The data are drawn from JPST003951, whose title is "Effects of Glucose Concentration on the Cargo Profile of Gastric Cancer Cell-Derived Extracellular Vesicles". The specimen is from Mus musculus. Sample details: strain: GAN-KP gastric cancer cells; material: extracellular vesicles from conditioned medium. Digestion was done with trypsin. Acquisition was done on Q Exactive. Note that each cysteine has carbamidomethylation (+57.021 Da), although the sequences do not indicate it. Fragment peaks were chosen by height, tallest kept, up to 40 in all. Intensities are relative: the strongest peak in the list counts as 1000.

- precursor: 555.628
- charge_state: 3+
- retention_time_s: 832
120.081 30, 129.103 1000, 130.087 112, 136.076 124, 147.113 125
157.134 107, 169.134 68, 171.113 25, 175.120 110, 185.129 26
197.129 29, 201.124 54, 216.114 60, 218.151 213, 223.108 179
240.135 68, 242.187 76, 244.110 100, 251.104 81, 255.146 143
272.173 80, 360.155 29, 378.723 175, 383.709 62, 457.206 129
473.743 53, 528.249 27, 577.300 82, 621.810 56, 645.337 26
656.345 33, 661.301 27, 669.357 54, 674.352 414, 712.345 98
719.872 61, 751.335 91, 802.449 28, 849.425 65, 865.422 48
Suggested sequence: LKSYENQKPPFDAK
Confidence in the match: 0.90
Lower-ranked matches: none
Chemical formula: C76H117N19O23
Matched intensity: 59%
Bond coverage: 6 of 13
Organism: Mus musculus
Precursor neutral mass: 1663.862 Da
Residues the ladder does not order: L1-K2, S3-Q7, P10-D12
Labelled peaks:
ion	m/z
Imm-F	120.081
y_1-H2O	129.103
y_1-NH3	130.087
Imm-Y	136.076
y_1	147.113
y_2-NH3	201.124
y_2	218.151
b_2	242.187
int(PFD)	360.155
int(PPFD)	457.206
int(PPFDA)	528.249
y_5	577.300
y_6-H2O	656.345
y_6	674.352
y_12++	712.345
y_7	802.449